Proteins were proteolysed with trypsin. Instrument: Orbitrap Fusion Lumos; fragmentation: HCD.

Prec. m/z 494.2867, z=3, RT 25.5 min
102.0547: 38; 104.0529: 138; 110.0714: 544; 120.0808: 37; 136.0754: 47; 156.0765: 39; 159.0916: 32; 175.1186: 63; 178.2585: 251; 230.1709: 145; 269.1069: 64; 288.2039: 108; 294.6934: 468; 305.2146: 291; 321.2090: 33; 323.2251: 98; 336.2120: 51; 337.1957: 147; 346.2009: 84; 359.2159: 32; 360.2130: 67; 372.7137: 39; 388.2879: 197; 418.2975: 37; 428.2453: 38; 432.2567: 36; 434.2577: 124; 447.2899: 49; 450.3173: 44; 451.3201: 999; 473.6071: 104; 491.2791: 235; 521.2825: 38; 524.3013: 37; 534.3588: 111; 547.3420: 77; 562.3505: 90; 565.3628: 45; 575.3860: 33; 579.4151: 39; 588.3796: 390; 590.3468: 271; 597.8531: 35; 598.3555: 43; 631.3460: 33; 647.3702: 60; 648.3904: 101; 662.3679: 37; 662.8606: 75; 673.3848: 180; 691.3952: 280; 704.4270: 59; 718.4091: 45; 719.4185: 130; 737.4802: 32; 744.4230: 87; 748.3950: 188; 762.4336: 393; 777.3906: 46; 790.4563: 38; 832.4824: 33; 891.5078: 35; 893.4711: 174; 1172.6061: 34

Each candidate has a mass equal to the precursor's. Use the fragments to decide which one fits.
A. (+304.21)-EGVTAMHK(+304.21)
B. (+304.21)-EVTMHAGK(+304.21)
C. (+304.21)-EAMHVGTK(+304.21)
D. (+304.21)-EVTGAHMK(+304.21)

Select A ((+304.21)-EGVTAMHK(+304.21)). Matched fragment ions of the b and y series: 14 for A, 3 for B, 3 for C and 8 for D.

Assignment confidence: 0.99
Assignments: 451.3201: y1; 588.3796: y2; 294.6934: y2++; 719.4185: y3; 360.2130: y3++; 790.4563: y4; 891.5078: y5; 524.3013: y7++; 434.2577: b1; 491.2791: b2; 590.3468: b3; 691.3952: b4; 762.4336: b5; 893.4711: b6; 673.3848: b4-H2O; 744.4230: b5-H2O; 562.3505: a3; 269.1069: internal MH; 102.0547: immonium E; 104.0529: immonium M; 110.0714: immonium H; 305.2146: tag ion